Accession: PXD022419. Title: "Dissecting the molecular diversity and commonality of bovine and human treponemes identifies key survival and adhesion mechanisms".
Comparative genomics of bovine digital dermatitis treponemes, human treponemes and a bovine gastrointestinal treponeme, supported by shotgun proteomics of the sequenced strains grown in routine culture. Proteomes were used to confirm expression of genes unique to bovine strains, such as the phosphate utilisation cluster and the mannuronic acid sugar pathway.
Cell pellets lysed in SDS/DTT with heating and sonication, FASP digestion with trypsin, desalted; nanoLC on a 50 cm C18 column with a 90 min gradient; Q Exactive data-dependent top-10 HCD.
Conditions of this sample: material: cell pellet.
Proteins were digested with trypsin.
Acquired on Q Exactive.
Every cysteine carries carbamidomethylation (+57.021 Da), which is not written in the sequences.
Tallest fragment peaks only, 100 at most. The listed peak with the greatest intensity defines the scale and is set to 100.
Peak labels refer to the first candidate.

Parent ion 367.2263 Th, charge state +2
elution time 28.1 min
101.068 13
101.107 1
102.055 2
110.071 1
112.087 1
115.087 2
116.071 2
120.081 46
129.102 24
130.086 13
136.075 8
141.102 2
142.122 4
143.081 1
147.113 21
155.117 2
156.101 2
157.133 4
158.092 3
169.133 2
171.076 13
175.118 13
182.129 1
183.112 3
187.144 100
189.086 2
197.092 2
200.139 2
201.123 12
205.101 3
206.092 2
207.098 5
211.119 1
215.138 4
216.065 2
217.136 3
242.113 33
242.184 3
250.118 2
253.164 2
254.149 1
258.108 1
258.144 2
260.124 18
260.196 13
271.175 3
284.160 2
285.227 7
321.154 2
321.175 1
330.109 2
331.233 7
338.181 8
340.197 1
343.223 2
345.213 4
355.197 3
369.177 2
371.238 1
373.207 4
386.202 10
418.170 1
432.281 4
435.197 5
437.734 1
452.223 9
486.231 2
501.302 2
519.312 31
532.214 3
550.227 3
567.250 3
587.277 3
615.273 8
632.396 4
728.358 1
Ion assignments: {"101.107": "imm K", "129.102": "y1-H2O", "130.086": "y1-NH3", "147.113": "y1", "187.144": "a2", "215.138": "b2", "242.113": "internal STA-H2O", "242.184": "y2-H2O", "260.124": "internal STA", "260.196": "y2", "284.160": "b3-H2O", "331.233": "y3", "373.207": "internal LSTA", "432.281": "y4", "501.302": "y5-H2O", "519.312": "y5", "632.396": "y6"}
Peptide call: TLSTAIK
Assignment confidence: 99%
Formula: C32H60N8O11; Precursor error: -0.1 ppm; Explained intensity: 53%; Cleavages seen: 6 of 6; Source protein: Fructose-bisphosphate aldolase class 1 (fda, A0AA87NQC8); Position in protein: 281-287; Order not fixed by the main ion series: none
Probably co-isolated: KAADFDNYR (3+), giving y1 175.118, b2 200.139, b3 271.175, y2 338.181, b4 386.202, y3 452.223, y4 567.250